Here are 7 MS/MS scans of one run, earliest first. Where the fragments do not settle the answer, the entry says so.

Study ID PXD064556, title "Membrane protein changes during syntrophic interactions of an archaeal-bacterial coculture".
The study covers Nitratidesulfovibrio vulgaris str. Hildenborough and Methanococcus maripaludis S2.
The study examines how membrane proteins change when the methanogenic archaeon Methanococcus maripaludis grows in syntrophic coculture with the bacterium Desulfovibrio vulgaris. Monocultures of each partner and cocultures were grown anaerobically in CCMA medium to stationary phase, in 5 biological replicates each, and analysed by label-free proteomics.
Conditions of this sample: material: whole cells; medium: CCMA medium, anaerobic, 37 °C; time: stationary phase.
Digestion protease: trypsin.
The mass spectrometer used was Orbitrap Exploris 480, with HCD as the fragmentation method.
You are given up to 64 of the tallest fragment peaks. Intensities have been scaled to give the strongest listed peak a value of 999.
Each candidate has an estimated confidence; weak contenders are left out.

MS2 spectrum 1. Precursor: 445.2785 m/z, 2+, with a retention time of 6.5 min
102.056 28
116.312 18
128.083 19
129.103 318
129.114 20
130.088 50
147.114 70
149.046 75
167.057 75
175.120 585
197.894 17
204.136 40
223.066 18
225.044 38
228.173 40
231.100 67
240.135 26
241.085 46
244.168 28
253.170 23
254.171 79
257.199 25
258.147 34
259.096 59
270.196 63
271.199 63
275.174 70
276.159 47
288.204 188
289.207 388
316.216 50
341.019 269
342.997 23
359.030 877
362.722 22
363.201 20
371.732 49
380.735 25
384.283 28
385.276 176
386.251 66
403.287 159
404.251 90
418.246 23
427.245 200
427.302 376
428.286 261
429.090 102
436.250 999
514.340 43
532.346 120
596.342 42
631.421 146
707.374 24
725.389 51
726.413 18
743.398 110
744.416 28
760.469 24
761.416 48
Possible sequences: no reliable match

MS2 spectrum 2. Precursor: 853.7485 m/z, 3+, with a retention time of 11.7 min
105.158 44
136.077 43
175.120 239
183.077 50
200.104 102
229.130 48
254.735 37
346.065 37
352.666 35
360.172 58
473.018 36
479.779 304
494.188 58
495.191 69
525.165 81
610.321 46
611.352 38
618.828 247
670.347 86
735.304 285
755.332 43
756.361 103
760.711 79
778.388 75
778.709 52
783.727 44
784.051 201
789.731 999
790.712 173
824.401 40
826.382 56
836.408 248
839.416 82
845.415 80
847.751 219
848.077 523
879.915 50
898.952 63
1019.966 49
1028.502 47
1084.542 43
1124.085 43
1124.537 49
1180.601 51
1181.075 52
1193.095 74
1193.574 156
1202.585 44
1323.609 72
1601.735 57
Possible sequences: no peptide assigned

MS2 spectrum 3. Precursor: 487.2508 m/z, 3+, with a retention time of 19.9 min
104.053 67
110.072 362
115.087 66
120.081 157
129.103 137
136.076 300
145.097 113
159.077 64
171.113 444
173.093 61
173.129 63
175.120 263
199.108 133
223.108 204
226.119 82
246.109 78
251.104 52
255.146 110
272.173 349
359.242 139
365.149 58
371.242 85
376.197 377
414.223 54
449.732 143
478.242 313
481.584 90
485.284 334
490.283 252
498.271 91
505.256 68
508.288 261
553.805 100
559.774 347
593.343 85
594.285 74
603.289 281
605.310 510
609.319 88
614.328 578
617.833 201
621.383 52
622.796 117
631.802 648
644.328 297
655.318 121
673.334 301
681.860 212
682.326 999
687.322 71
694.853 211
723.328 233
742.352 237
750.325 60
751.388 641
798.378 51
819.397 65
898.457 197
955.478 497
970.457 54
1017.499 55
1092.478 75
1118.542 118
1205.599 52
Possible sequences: unknown

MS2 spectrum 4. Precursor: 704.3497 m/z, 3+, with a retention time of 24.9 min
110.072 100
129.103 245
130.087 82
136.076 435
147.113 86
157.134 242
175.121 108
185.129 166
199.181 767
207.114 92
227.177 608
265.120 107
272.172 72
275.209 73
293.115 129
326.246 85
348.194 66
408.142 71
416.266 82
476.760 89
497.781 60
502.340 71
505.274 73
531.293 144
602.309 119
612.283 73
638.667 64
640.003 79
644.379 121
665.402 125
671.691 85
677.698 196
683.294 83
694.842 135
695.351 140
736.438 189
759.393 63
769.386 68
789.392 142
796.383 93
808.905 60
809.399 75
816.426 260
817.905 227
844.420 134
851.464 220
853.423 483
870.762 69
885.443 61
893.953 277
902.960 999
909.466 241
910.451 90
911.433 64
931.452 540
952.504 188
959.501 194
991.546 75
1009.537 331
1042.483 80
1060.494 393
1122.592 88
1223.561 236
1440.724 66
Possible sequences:
* EYLGHASLETTLFYSHSR: 75%
Fragment assignments:
ion	m/z
y1	175.12
y6	796.38
y7	909.47
y12	1440.72
y15++	853.42
b2	293.12
y10-NH3	1223.56
y10-NH3++	612.28
y15-H2O++	844.42
a2	265.12
Imm-H	110.07
Imm-Y	136.08

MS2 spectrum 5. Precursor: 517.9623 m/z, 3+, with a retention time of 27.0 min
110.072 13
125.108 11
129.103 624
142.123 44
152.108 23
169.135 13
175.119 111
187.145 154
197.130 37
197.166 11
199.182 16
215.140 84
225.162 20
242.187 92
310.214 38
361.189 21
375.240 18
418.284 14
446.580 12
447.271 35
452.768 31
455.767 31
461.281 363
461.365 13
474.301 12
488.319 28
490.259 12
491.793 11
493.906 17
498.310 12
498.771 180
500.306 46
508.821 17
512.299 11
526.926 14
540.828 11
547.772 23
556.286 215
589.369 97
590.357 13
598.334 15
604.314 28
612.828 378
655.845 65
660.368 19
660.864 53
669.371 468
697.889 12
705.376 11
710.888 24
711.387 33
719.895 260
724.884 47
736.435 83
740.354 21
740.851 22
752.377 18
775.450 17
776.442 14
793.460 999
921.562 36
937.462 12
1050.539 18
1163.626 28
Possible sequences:
* LTLLDNLSHRVDR: 98%
Fragment assignments:
ion	m/z
y1	175.12
y8++	498.77
y9++	556.29
y10++	612.83
y11++	669.37
y11+++	446.58
y12++	719.90
b2	215.14
y6-NH3	752.38
y8-NH3++	490.26
y9-NH3++	547.77
y10-NH3++	604.31
y11-H2O++	660.37
y11-NH3++	660.86
y12-H2O++	710.89
y12-NH3++	711.39
b2-H2O	197.13
b3-H2O	310.21
a2	187.15
parent++	776.44
Imm-H	110.07
Likely also present: LKGFTLSLR [z=2] - b2 242.19, y4 488.32, y5 589.37, y6 736.44, y7 793.46

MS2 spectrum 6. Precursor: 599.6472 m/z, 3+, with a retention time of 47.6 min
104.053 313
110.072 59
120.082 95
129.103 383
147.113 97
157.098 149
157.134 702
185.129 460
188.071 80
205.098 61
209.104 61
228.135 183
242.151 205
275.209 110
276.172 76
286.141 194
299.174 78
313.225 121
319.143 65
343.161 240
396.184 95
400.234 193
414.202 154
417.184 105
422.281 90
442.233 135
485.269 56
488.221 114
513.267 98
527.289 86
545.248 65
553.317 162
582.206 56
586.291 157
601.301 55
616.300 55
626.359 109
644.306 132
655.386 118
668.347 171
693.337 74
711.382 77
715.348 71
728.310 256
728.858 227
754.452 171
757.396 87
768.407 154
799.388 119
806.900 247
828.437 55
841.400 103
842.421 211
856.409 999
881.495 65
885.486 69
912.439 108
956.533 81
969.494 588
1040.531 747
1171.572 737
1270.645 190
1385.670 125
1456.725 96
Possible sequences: not identified

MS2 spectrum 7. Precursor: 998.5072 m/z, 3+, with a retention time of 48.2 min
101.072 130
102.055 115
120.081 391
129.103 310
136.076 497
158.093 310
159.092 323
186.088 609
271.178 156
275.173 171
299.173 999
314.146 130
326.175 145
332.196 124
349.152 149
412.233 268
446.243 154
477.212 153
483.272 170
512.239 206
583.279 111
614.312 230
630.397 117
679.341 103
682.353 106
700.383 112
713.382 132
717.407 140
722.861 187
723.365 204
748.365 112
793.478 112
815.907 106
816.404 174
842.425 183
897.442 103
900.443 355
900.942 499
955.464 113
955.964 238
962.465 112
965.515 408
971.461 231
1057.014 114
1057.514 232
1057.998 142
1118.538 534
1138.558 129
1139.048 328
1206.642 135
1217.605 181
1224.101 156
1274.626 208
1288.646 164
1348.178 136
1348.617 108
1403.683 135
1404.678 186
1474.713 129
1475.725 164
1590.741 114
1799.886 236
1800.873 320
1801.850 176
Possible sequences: no peptide assigned
Seems to contain ions of: NALFTGLYGQQPLDADAVFEEVMAHGAK [z=3] - b2 186.09, y3 275.17, b3 299.17, y4 412.23, b4 446.24, y6 614.31, y9 971.46, y11 1217.61